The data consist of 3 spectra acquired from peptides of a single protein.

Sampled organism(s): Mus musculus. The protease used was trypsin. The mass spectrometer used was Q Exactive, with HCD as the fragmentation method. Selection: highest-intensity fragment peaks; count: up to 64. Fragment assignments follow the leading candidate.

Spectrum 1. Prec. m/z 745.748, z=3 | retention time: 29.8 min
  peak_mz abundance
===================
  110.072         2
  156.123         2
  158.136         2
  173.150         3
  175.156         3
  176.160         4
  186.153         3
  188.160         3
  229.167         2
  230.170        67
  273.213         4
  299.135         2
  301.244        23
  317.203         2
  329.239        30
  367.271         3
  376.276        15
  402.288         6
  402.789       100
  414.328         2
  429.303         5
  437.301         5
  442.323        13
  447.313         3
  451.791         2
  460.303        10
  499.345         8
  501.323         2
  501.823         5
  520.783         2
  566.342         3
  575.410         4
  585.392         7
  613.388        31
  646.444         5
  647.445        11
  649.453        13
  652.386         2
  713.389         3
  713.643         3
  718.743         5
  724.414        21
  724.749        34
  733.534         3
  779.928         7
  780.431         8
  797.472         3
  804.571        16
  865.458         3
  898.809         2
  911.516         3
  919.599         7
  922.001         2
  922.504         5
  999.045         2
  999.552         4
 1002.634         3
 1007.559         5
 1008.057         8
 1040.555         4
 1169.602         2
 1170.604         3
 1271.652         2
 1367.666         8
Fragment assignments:
376.28,y1
733.53,y2
367.27,y2²⁺
804.57,y3
402.79,y3²⁺
919.60,y4
460.30,y4²⁺
329.24,b1
442.32,b2
499.35,b3
613.39,b4
797.47,b6
911.52,b7
1040.56,b8
1169.60,b9
451.79,y4-NH3²⁺
1002.63,y5-CH4SO
1367.67,b11-CH4SO
301.24,a1
414.33,a2
585.39,a4
724.41,p-CH4SO³⁺
299.14,internal NPS
429.30,internal AK[TMT6plex]
230.17,whole tag
724.75,p-CH4SO³⁺ iso1
1170.60,b9 iso1
Match: [TMT6plex]-VLGNPSNEEM[Oxidation]N[Deamidated]AK[TMT6plex]K[TMT6plex] (confidence 0.99)

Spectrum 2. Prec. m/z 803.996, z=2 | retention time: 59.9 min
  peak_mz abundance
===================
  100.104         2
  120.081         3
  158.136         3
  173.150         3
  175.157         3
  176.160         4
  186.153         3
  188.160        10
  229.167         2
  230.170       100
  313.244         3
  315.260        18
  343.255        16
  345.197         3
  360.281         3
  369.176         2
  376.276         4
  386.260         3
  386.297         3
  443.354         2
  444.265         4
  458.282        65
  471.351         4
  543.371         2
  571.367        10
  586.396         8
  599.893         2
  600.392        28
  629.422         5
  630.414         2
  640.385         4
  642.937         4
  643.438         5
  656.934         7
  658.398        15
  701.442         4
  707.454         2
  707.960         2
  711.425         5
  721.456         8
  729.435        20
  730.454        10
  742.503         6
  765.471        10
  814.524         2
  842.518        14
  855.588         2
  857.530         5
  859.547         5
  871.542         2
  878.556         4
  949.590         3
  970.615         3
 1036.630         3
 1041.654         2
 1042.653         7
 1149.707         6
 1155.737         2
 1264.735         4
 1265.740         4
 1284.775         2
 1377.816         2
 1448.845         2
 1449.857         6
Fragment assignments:
765.47,y4
878.56,y5
949.59,y6
1036.63,y7
1149.71,y8
1264.74,y9
343.26,b1
458.28,b2
571.37,b3
658.40,b4
729.44,b5
842.52,b6
600.39,b7²⁺
656.93,b8²⁺
721.46,b9²⁺
640.39,b4-H2O
711.43,b5-H2O
315.26,a1
543.37,a3
701.44,a5
814.52,a6
443.35,internal IK[TMT6plex]-CO
471.35,internal IK[TMT6plex]
629.42,internal SAIK[TMT6plex]
120.08,imm(F)
230.17,whole tag
1265.74,y9 iso1
Match: [TMT6plex]-IDLSAIK[TMT6plex]IEF (confidence 0.99)

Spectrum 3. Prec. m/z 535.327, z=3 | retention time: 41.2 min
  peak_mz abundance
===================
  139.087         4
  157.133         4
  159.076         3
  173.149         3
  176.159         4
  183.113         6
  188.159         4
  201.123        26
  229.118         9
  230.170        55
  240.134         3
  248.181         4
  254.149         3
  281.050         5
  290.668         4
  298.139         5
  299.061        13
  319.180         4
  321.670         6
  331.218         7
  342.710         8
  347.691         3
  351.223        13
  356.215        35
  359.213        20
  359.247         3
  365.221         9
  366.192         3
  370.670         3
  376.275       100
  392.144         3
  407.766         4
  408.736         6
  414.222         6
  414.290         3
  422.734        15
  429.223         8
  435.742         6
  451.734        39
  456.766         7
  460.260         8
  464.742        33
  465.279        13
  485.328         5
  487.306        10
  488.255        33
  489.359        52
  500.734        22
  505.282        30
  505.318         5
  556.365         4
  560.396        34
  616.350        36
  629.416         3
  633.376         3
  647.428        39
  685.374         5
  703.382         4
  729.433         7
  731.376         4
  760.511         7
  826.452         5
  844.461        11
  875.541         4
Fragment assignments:
376.28,y1
489.36,y2
560.40,y3
647.43,y4
760.51,y5
875.54,y6
616.35,b3
729.43,b4
365.22,b4²⁺
844.46,b5
422.73,b5²⁺
359.25,y1-NH3
629.42,y4-H2O
356.22,b4-H2O²⁺
826.45,b5-H2O
414.22,b5-NH3²⁺
159.08,internal SA
183.11,internal LS-H2O
201.12,internal LS
229.12,internal ID
487.31,internal EK[TMT6plex]
230.17,whole tag
Match: EEK[TMT6plex]IDLSAIK[TMT6plex] (confidence 0.99)

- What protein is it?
  Myosin light chain 1/3, skeletal muscle isoform (Myl1, P05977).

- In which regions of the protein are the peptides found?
  EEKIDLSAIK (29-38), IDLSAIKIEF (32-41), VLGNPSNEEMNAKK (88-101).

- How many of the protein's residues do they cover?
  27 of 188 residues (14%).